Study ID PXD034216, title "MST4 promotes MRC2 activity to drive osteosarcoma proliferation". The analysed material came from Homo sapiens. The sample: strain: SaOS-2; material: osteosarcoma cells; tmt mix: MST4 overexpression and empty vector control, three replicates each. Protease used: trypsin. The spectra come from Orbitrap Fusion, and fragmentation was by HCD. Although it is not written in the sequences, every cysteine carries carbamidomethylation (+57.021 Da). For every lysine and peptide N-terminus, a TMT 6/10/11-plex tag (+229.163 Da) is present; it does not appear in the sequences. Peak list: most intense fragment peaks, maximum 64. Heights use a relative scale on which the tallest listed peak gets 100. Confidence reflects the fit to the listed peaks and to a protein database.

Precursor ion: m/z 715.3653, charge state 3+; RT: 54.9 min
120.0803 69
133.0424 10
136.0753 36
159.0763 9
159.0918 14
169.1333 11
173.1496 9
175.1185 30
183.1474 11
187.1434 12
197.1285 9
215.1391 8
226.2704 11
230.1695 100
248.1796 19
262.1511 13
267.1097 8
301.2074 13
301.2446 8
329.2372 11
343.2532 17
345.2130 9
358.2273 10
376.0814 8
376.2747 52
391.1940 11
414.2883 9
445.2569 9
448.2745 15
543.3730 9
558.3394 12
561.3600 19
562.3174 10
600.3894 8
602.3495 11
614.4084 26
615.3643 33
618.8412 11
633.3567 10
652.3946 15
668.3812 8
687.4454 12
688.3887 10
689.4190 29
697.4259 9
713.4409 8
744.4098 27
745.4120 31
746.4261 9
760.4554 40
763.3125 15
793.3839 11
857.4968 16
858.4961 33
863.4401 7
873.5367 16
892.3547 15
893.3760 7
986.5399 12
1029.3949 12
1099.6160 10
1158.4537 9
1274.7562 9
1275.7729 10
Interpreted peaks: 120.0803 (immonium F), 175.1185 (y1), 230.1695 (intact tag), 262.1511 (y2), 301.2074 (b1), 391.1940 (y3), 448.2745 (b2), 561.3600 (b3), 689.4190 (b4), 760.4554 (b5), 763.3125 (y6), 873.5367 (b6), 892.3547 (y7), 1158.4537 (y9)
Candidate: AFLQAILEHEEQDESR - confident
PTMs: only the fixed ones; Formula: C90[13C]4H147N24[15N]O32; Calculated monoisotopic mass: 2143.0749 Da; Precursor mass error: -0.4 ppm; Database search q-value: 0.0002; Organism: Homo sapiens